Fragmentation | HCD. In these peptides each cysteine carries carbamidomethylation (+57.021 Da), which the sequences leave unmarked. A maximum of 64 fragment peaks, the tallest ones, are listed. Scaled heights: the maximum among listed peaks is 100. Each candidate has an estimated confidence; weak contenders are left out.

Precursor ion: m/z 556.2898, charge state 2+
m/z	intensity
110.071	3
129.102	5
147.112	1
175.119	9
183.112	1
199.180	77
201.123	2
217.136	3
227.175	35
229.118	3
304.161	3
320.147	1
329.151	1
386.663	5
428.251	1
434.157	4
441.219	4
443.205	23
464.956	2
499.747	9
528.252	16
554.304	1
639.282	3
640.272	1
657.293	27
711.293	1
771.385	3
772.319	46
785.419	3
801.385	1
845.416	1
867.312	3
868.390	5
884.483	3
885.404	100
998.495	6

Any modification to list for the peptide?
None.

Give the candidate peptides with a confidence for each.
LILDESHER [very strong]

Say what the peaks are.
mz,ion
110.071,immonium H
175.119,y1
199.180,a2
201.123,internal LD-CO
227.175,b2
229.118,internal LD
304.161,y2
320.147,y5-H2O++
329.151,y5++
386.663,y6++
441.219,y3
443.205,y7++
499.747,y8++
528.252,y4
639.282,y5-H2O
640.272,y5-NH3
657.293,y5
772.319,y6
885.404,y7
998.495,y8

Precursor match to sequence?
A theoretical m/z of 556.2907 puts the error at -1.7 ppm.